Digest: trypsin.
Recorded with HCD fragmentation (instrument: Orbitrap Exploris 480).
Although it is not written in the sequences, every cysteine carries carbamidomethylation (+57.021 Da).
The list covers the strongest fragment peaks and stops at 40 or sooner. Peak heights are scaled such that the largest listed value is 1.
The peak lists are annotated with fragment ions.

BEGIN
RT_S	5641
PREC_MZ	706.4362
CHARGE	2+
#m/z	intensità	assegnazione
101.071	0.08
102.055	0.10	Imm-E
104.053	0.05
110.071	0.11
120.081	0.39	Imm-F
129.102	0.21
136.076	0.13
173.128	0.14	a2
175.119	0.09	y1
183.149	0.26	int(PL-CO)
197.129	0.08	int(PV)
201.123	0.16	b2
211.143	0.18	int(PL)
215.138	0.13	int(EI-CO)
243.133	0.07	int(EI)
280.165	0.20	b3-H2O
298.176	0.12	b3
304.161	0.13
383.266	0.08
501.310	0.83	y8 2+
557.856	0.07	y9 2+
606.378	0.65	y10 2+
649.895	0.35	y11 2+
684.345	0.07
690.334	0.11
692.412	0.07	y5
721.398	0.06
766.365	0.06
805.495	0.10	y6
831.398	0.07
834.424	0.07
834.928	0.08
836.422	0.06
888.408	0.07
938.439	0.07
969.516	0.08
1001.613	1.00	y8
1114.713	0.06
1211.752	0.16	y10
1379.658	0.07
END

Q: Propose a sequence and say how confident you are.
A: ISPLPVLKEIFR, probable, 90%; ISPIPVLKEIFR, unlikely, 5%

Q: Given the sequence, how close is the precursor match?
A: Computed m/z 706.4372, giving -1.4 ppm error.

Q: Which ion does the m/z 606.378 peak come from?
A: The peak at m/z 606.378 is y10 2+: the last 10 residues (PLPVLKEIFR), charge 2+.

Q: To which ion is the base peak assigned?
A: m/z 1001.613 is due to y8, that is, the last 8 residues (PVLKEIFR), charge 1+.

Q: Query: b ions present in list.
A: b2 and b3.